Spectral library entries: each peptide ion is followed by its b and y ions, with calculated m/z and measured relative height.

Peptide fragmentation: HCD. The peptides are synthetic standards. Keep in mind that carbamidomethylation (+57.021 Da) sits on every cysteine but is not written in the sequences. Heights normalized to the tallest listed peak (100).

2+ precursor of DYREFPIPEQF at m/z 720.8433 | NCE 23
166.0863 2 y1+
294.1448 9 y2+
509.7533 1 b8++
520.2402 63 y4+
638.3038 4 b10++
711.3097 10 b5+
730.3770 6 y6+
921.4465 100 b7+
1147.5419 11 b9+
1275.6005 2 b10+

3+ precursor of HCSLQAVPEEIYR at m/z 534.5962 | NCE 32
175.1190 6 y1+
249.6101 2 b4++
298.0968 5 b2+
313.6394 14 b5++
338.1823 2 y2+
349.1580 9 b6++
385.1289 3 b3+
403.7058 31 y6++
451.2664 4 y3+
498.2129 12 b4+
580.3090 15 y4+
626.2715 27 b5+
697.3086 51 b6+
709.3515 12 y5+
796.3770 6 b7+
806.4043 100 y6+
905.4727 1 y7+
976.5098 1 y8+

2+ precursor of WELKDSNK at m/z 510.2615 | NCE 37
147.1128 51 y1+
261.1557 25 y2+
296.1585 2 y5++
316.1292 62 b2+
348.1878 74 y3+
352.7005 4 y6++
417.2218 2 y7++
429.2133 6 b3+
463.2147 97 y4+
591.3097 55 y5+
672.3351 7 b5+
704.3937 100 y6+
759.3672 5 b6+
833.4363 57 y7+
873.4101 4 b7+

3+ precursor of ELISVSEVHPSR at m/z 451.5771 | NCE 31
175.1190 9 y1+
243.1339 29 b2+
248.6350 15 y4++
262.1510 4 y2+
298.1692 14 y5++
356.2180 1 b3+
359.2037 86 y3+
362.6905 8 y6++
406.2065 100 y7++
455.7407 36 y8++
496.2627 61 y4+
499.2567 82 y9++
555.7988 14 y10++
595.3311 29 y5+
612.3408 3 y11++
724.3737 14 y6+
811.4057 66 y7+
910.4741 7 y8+
997.5061 7 y9+

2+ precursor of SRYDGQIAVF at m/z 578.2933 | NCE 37
166.0863 25 y1+
244.1404 3 b2+
265.1547 11 y2+
290.1297 1 b5++
354.1590 9 b6++
407.2037 1 b3+
410.7010 2 b7++
522.2307 19 b4+
579.2521 8 b5+
707.3107 100 b6+
820.3948 39 b7+
891.4319 58 b8+
990.5003 4 b9+

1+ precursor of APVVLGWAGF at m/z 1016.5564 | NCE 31
166.0863 3 y1+
169.0972 16 b2+
223.1077 3 y2+
268.1656 68 b3+
294.1448 10 y3+
367.2340 100 b4+
480.3181 34 b5+
537.2456 3 y5+
537.3395 45 b6+
650.3297 10 y6+
723.4188 43 b7+
749.3981 7 y7+
794.4559 31 b8+
851.4774 5 b9+

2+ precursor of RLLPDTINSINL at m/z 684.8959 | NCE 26
132.1019 4 y1+
246.1448 67 y2+
270.1924 3 b2+
359.2289 6 y3+
383.2765 46 b3+
405.2476 7 b7++
446.2609 2 y4+
462.2691 11 b8++
505.7851 46 b9++
560.3038 3 y5+
562.3271 4 b10++
595.3562 8 b5+
619.3486 5 b11++
696.4039 19 b6+
809.4880 51 b7+
923.5309 31 b8+
986.5153 9 y9+
1010.5629 51 b9+
1099.5994 1 y10+
1123.6470 100 b10+
1237.6899 7 b11+

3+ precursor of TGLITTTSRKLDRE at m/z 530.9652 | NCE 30
159.0764 11 b2+
272.1605 25 b3+
304.1616 5 y2+
385.2445 3 b4+
502.7778 4 y8++
553.3016 15 y9++
586.8535 1 b11++
587.3399 1 b6+
603.8255 100 y10++
660.3675 86 y5+
716.9095 21 y12++
745.4203 22 y13++

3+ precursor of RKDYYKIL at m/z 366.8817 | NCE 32
132.1019 93 y1+
200.6188 56 b3++
245.1860 8 y2+
282.1505 14 b4++
285.2033 25 b2+
363.6821 11 b5++
373.2809 18 y3+
400.2303 100 b3+
427.7296 68 b6++
484.2716 28 b7++
563.2936 51 b4+
726.3569 92 b5+
854.4519 42 b6+

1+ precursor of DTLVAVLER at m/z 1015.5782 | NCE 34
175.1190 85 y1+
217.0819 7 b2+
304.1616 8 y2+
330.1660 31 b3+
417.2456 10 y3+
429.2344 46 b4+
500.2715 78 b5+
516.3140 9 y4+
587.3511 9 y5+
599.3399 33 b6+
686.4196 4 y6+
712.4240 6 b7+
799.5036 5 y7+
841.4666 2 b8+
900.5513 100 y8+

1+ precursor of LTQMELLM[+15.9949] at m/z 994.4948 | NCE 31
166.0532 93 y1+
215.1390 26 b2+
279.1373 100 y2+
343.1976 69 b3+
392.2214 35 y3+
474.2381 43 b4+
603.2807 100 b5+
716.3647 72 b6+

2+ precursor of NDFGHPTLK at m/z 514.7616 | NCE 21
147.1128 25 y1+
230.0771 84 b2+
260.1969 7 y2+
298.1818 2 y5++
361.2445 5 y3+
377.1456 36 b3+
400.2267 75 y7++
434.1670 8 b4+
457.7402 47 y8++
458.2973 88 y4+
571.2260 58 b5+
595.3562 20 y5+
652.3777 97 y6+
769.3264 2 b7+
799.4461 100 y7+
882.4105 20 b8+
914.4730 11 y8+

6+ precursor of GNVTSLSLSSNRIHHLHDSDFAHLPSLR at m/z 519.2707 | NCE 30
172.0717 26 b2+
175.1190 5 y1+
236.6475 8 y4++
271.1401 5 b3+
293.1896 2 y5++
361.7190 11 y6++
375.2350 4 y3+
397.2376 1 y7++
465.5652 3 y12+++
470.7718 7 y8++
472.2878 100 y4+
503.2599 3 y13+++
548.9462 7 y14+++
571.8013 4 y10++
572.3038 3 b6+
585.3719 22 y5+
594.6325 1 y15+++
629.3148 3 y11++
659.3359 2 b7+
697.8442 13 y12++
722.4308 8 y6+
751.3859 4 y19+++
754.3862 4 y13++
780.3966 16 y20+++
793.4679 2 y7+
818.0912 3 y21+++
822.9157 4 y14++
847.1019 9 y22+++
1060.5270 3 b11+